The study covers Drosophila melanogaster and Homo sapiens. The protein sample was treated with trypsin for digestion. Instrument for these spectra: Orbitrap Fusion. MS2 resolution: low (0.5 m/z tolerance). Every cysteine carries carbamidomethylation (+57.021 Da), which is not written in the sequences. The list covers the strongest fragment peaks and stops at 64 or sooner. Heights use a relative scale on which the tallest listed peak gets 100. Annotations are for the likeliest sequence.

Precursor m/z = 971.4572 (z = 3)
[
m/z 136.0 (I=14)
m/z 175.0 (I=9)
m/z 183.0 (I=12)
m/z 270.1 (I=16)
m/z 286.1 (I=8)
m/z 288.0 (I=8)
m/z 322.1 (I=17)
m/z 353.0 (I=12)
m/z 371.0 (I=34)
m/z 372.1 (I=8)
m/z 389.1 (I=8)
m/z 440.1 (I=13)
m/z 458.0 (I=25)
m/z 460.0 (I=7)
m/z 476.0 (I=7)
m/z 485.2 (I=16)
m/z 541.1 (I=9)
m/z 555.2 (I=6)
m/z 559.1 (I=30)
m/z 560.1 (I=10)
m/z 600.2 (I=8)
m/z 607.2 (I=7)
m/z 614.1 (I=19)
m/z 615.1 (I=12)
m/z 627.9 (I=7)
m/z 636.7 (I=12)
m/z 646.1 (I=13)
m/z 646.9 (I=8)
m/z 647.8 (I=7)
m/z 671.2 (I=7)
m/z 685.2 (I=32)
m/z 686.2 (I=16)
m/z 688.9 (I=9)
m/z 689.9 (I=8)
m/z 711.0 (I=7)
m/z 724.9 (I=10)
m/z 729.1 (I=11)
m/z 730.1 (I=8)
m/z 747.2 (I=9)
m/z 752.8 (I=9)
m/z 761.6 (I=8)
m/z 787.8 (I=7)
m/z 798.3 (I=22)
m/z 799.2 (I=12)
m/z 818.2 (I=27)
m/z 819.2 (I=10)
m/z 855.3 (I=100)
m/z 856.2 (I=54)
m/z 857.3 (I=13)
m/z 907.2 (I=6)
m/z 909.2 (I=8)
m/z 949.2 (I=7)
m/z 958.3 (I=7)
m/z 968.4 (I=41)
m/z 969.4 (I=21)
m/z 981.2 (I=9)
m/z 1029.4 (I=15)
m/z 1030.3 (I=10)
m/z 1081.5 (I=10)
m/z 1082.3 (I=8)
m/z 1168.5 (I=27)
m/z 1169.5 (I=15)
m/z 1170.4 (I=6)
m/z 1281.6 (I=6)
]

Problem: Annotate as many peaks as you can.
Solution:
| m/z | ion |
|---|---|
| 136.0 | Y immonium |
| 175.0 | y1 |
| 183.0 | b2-H2O |
| 270.1 | b3-H2O |
| 288.0 | b3 |
| 322.1 | y2 |
| 371.0 | b4-H2O |
| 372.1 | b4-H2O isotope |
| 389.1 | b4 |
| 458.0 | b5-H2O |
| 476.0 | b5 |
| 485.2 | y3 |
| 541.1 | y9++ |
| 559.1 | b6-H2O |
| 560.1 | b6-H2O isotope |
| 614.1 | y4 |
| 685.2 | y5 |
| 686.2 | y5 isotope |
| 747.2 | b8-H2O |
| 798.3 | y6 |
| 799.2 | y6 isotope |
| 818.2 | b9-H2O |
| 819.2 | b9-H2O isotope |
| 855.3 | y7 |
| 856.2 | y7 isotope |
| 968.4 | y8 |
| 969.4 | y8 isotope |
| 1029.4 | b20++ |
| 1081.5 | y9 |
| 1082.3 | y9 isotope |
| 1168.5 | y10 |
| 1169.5 | y10 isotope |
| 1281.6 | y11 |

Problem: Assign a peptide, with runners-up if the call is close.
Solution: (ac)-SASTSTSTAASQDACYISLLGLAEYFR
Assignment confidence: almost certain, 99%

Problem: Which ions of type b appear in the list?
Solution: b3, b4, b5 and b20.

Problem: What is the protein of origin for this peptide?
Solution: MAU2 chromatid cohesion factor homolog (Mau2, Q9VFC0, Drosophila melanogaster), residues 2 to 28.

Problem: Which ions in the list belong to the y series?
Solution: y1, y2, y3, y4, y5, y6, y7, y8, y9, y10 and y11.

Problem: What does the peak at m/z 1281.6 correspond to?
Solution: What appears at m/z 1281.6 is y11, namely the last 11 residues (ISLLGLAEYFR), charge 1+.